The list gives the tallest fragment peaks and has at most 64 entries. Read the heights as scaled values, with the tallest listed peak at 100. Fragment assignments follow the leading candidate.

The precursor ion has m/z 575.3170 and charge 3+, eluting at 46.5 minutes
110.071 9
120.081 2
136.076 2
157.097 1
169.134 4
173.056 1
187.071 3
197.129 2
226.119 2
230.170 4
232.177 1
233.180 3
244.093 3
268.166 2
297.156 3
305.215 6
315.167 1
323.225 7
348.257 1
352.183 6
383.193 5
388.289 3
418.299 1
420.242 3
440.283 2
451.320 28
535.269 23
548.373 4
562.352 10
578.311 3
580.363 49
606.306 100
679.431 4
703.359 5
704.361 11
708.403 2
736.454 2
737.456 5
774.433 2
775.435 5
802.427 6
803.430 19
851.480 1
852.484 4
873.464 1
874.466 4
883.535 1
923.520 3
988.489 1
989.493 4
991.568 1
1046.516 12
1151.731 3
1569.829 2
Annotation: internal GV = 157.097, internal PV-CO = 169.134, internal DG = 173.056, internal DA = 187.071, internal PV = 197.129, internal ADG = 244.093, internal APV = 268.166, intact tag = 305.215, internal DAPV = 383.193, b1 = 420.242, y1 = 451.320, b2 = 535.269, y2-H2O = 562.352, a3 = 578.311, y2 = 580.363, b3 = 606.306, y3 = 679.431, b4 = 703.359, y4 = 736.454, a5 = 774.433, b5 = 802.427, y5 = 851.480, b6 = 873.464, b7 = 988.489
Suggested sequence: [TMTpro]-DDAPVADGVEK[TMTpro] 99%
Modified residues: a TMTpro tag on the N-terminus and a TMTpro tag on K11; Formula: C62[13C]14H124N14[15N]4O26; Calculated monoisotopic mass: 1722.9285 Da; Precursor error: +0.4 ppm; Intensity explained: 68%; Bond coverage: 10 of 10; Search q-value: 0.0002; Protein match: Neuromodulin (Gap43, P07936); Position in protein: 70-80; Protein's organism: Rattus norvegicus; Neutral mass: 1722.929 Da; Order taken from the database: none

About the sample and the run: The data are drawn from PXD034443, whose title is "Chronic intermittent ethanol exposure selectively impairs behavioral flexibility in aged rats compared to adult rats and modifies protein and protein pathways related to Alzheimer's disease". This one is from Rattus norvegicus. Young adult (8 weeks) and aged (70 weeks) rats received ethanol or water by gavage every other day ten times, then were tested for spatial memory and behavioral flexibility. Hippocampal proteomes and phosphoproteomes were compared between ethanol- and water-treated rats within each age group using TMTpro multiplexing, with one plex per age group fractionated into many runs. The sample: material: hippocampus; time: aged (70 weeks old at start); tmt mix: ethanol gavage and water gavage rats; fraction: 9. The sample was digested using trypsin. Run on Q Exactive HF.